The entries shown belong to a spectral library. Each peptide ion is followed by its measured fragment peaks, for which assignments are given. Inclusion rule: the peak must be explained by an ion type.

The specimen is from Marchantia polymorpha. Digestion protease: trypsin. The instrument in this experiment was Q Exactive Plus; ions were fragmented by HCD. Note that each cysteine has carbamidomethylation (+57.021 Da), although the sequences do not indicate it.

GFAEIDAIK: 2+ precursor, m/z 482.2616
102.055  3 [imm. E];
120.081  63 [imm. F];
129.102  8 [y1-H2O];
130.086  6 [y1-NH3];
147.112  16 [y1];
159.076  3 [DA-CO internal];
173.091  5 [AE-CO internal];
177.102  100 [a2];
187.071  3 [DA internal];
201.086  9 [AE internal];
205.097  30 [b2];
229.117  2 [ID internal];
260.195  6 [y2];
276.133  6 [b3];
300.153  6 [IDA internal];
314.170  3 [AEI internal];
331.232  8 [y3];
429.199  8 [AEID internal];
446.259  8 [y4];
559.342  17 [y5];
670.370  3 [y6-H2O];
688.384  18 [y6];
759.422  44 [y7];
817.399  2 [b8]
Reliability: secure

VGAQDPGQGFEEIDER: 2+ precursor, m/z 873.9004
101.071  8 [imm. Q];
129.065  4 [GA internal];
157.097  8 [b2];
175.119  6 [y1];
200.102  7 [AQ internal];
228.133  8 [b3];
244.092  14 [QD internal];
257.123  8 [GAQ internal];
283.139  5 [PGQ internal];
304.161  30 [y2];
315.129  10 [AQD internal];
356.192  9 [b4];
372.150  14 [GAQD internal];
419.188  9 [y3];
453.209  4 [b5-H2O];
471.219  27 [b5];
532.271  6 [y4];
630.280  5 [y11-NH3++];
638.792  29 [y11++];
661.312  6 [y5];
696.310  4 [y12++];
751.328  3 [y13-H2O++];
753.351  5 [b8];
790.354  7 [y6];
864.885  4 [precursor-H2O++];
937.421  5 [y7];
994.444  28 [y8];
1122.505  4 [y9];
1179.522  11 [y10];
1259.546  4 [y11-NH3];
1276.577  100 [y11];
1391.605  16 [y12]
Reliability: secure

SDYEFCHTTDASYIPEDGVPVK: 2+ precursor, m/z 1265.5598
129.102  6 [y1-H2O];
136.076  6 [imm. Y];
147.113  18 [y1];
169.133  9 [VP-CO internal];
197.128  10 [VP internal];
343.233  100 [y3];
399.149  8 [PEDG internal];
498.218  11 [PEDGV internal];
499.324  30 [y5];
614.345  5 [y6];
840.445  78 [y8];
864.931  5 [y16++];
911.334  6 [a7];
939.328  9 [b7];
944.935  6 [y17++];
953.530  9 [y9];
1018.467  6 [y18++];
1040.375  12 [b8];
1116.599  5 [y10];
1164.520  11 [y20++];
1203.635  8 [y11];
1257.051  14 [precursor-NH3++];
1274.665  10 [y12];
1327.494  12 [b11];
1414.532  5 [b12];
1490.741  10 [y14];
1559.573  8 [b13-H2O];
1577.577  10 [b13];
1591.785  10 [y15];
1690.666  45 [b14];
1728.834  6 [y16];
2031.827  5 [b17];
2187.877  12 [b19]
Reliability: secure

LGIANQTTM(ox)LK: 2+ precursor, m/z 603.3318
101.071  35 [imm. Q];
129.102  69 [y1-H2O];
130.086  26 [y1-NH3];
143.118  44 [a2];
147.113  58 [y1];
171.113  53 [b2];
260.197  28 [y2];
284.197  48 [b3];
609.326  48 [y5];
737.380  32 [y6];
787.426  32 [y7-CH4SO];
851.432  62 [y7];
858.467  55 [y8-CH4SO];
922.467  100 [y8]
Reliability: secure